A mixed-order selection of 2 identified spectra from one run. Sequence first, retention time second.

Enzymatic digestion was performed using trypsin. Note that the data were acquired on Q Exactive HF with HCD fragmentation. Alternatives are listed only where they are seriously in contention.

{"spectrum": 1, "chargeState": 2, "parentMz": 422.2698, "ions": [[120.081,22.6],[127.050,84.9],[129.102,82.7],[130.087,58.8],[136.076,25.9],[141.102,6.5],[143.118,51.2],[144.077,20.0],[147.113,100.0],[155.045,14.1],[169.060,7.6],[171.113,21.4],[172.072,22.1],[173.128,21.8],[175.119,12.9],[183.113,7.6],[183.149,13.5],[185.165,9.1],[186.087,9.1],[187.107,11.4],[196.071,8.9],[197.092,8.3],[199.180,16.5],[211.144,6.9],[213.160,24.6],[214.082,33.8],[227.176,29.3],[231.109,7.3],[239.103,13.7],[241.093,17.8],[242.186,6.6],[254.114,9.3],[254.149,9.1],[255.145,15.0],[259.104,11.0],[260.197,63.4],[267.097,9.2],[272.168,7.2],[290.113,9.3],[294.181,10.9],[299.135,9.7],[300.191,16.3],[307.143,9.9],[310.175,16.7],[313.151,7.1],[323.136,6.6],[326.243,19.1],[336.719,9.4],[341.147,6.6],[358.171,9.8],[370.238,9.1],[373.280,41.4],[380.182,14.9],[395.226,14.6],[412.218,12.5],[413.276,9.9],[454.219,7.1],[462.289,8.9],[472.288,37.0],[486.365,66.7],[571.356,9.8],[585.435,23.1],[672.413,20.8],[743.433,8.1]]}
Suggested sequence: (+57.02)-NSVLLIK, good
Interpreted peaks:
147.113 y_1
129.102 y_1-H2O
486.365 y_4
260.197 y_2
130.087 y_1-NH3
373.280 y_3
585.435 y_5
172.072 b_1
144.077 a_1
326.243 int VLL
241.093 b_2-H2O
300.191 int SVL
259.104 b_2
413.276 int SVLL
358.171 b_3
231.109 a_2
242.186 y_2-H2O
341.147 b_3-NH3
Retention time: 32.4 min

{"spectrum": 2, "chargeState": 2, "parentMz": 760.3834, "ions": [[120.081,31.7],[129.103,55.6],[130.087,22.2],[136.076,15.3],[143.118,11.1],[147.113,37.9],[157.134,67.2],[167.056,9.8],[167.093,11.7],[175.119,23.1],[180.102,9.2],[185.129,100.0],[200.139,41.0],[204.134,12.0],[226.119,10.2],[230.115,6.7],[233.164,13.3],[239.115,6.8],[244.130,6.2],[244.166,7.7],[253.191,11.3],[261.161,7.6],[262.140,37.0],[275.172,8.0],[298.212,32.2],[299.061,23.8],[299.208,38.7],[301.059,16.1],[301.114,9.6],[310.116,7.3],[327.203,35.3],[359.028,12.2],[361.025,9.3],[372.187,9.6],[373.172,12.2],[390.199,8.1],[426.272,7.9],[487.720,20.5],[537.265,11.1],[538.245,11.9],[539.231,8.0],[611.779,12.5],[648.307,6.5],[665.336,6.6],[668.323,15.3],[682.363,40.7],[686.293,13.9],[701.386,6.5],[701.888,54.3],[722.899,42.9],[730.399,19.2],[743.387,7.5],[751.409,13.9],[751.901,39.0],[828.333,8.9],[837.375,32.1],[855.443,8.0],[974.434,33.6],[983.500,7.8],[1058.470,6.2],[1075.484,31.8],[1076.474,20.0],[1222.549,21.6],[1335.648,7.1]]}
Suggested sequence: ALLFTHD(+57.02)QFQDK, good
Interpreted peaks:
185.129 b_2
157.134 a_2
129.103 y_1-H2O
147.113 y_1
262.140 y_2
974.434 y_7
298.212 b_3
837.375 y_6
1075.484 y_8
120.081 imm F
130.087 y_1-NH3
1222.549 y_9
487.720 y_7^2
668.323 y_10^2
233.164 int LF-CO
611.779 y_9^2
373.172 y_3-NH3
538.245 y_8^2
537.265 y_4
372.187 y_3-H2O
301.114 int D(+57.02)Q
390.199 y_3
855.443 b_7
983.500 b_8
261.161 int LF
310.116 int HD(+57.02)
1335.648 y_10
239.115 int TH
648.307 y_5-NH3
244.130 y_2-H2O
Retention time: 35.4 min